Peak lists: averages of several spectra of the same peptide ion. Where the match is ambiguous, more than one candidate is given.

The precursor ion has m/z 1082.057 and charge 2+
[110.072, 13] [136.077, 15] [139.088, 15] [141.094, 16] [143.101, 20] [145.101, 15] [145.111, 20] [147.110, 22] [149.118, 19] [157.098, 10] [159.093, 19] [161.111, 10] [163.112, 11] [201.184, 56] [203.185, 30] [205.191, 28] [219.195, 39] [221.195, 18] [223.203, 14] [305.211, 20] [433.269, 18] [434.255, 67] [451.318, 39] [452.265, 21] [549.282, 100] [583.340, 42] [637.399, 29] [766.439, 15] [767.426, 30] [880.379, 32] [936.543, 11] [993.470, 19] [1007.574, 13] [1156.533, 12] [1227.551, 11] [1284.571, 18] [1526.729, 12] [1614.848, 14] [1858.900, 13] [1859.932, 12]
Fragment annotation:
451.318,y1 +K[iTRAQ8plex]
637.399,y2 +W
766.439,y3 +E
936.543,y5 +GI
1007.574,y6 +A
1614.848,y11
434.255,b1 +[iTRAQ8plex]-E
549.282,b2 +N[Deamidated]
880.379,b5 +SED
993.470,b6 +I
1156.533,b7 +Y
1227.551,b8 +A
1284.571,b9 +G
1526.729,b11 +IE
136.077,imm Y
159.093,imm W
305.211,intact tag
ID: [iTRAQ8plex]-EN[Deamidated]SEDIYAGIEWK[iTRAQ8plex] (prob. 99%)
Modified residues: an iTRAQ 8-plex tag on the N-terminus, deamidation on N2 and an iTRAQ 8-plex tag on K13
Calculated mass: 2162.0993 Da
Bonds covered: 10 of 12
From protein: Isocitrate dehydrogenase [NADP] (icd, P08200)
Residues: 154-166
Residues the ladder does not order: S3-D5

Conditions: The specimen is from Escherichia coli. The peptide ions were fragmented by HCD.